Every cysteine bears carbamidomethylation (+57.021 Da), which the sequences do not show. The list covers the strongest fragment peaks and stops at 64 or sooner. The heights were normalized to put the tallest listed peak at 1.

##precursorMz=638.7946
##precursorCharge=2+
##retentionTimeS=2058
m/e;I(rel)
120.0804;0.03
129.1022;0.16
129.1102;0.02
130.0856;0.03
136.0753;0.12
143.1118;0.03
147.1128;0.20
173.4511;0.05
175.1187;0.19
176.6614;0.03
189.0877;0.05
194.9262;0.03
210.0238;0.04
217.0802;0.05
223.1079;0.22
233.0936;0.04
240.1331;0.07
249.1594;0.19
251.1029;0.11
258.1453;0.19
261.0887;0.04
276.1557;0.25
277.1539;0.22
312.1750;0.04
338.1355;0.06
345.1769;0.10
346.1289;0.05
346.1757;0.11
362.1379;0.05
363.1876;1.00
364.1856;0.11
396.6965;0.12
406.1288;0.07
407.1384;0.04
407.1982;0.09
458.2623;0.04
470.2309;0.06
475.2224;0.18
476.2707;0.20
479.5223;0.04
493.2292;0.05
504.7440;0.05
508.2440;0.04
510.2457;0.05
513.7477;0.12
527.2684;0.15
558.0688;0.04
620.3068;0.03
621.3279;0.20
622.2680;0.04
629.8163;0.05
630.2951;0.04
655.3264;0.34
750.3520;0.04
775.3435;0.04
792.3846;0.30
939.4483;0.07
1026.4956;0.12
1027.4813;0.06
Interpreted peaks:
175.1187	y1
312.1750	y2
527.2684	y4
655.3264	y5
792.3846	y6
396.6965	y6^2
939.4483	y7
470.2309	y7^2
1026.4956	y8
513.7477	y8^2
251.1029	b2
338.1355	b3
622.2680	b5
510.2457	y4-NH3
504.7440	y8-H2O^2
233.0936	b2-H2O
223.1079	a2
120.0804	Imm-F
136.0753	Imm-Y
Peptide: SYSFHQSQHR
Certainty: 0.99
Other candidates: n/a
PTMs: none
Molecular formula: C55H77N19O17
Intensity explained: 34%
Bond coverage: 7 of 9
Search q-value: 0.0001
Precursor neutral mass: 1275.575 Da
Order not shown by the fragments: S1-Y2, S7-Q8

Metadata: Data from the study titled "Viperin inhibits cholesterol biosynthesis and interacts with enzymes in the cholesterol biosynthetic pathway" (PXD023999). Derived from Homo sapiens. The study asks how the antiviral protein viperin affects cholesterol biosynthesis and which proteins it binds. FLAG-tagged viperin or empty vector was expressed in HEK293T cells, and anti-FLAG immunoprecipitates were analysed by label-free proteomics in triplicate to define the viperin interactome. The sample: strain: HEK293T; material: cells; genotype: 3x-FLAG empty vector; treatment: anti-FLAG pull-down; extract: anti-FLAG immunoprecipitation. Digest: trypsin. The peptide ions were fragmented by HCD; the mass spectrometer was Orbitrap Fusion.